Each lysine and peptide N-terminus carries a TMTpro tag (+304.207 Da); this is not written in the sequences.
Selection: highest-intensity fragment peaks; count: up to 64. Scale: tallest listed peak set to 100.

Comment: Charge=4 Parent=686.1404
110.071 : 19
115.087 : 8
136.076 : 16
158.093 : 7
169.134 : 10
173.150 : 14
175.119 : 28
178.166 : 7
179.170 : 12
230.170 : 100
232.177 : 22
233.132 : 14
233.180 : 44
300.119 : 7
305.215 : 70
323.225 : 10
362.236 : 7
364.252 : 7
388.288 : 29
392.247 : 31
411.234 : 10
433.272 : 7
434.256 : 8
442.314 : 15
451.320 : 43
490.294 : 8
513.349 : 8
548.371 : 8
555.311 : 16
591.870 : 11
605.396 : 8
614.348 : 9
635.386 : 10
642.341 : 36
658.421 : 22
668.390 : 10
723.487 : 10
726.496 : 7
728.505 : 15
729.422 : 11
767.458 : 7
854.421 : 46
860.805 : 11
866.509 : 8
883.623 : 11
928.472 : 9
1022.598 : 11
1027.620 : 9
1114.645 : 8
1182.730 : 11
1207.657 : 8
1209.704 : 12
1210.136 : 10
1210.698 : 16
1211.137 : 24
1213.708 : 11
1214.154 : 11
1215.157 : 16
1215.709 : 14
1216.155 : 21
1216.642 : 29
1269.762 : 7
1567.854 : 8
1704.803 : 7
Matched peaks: 451.320 is y1, 883.623 is y2, 442.314 is y2++, 1182.730 is y5, 591.870 is y5++, 1269.762 is y6, 635.386 is y6++, 668.390 is y10+++, 392.247 is b1, 555.311 is b2, 642.341 is b3, 854.421 is b5, 364.252 is a1, 614.348 is a3, 300.119 is int. SPD, 136.076 is immonium Y, 305.215 is whole tag
Top hit: SYSPDGKESPSDKK
Confidence: near certain
Modifications: only the fixed ones | Elemental formula: C96[13C]28H201N21[15N]8O38 | Mass error: -2.4 ppm | Share of listed intensity explained: 34% | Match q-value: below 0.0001 | Protein match: Matrin-3 (MATR3, P43243) | Location: 596-609 | Species: Homo sapiens | Measured neutral mass: 2740.532 Da

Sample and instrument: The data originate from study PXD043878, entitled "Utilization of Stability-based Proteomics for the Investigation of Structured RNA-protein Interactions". Organism(s): Homo sapiens. Protease: trypsin. Instrument and fragmentation method: Orbitrap Exploris 480, HCD.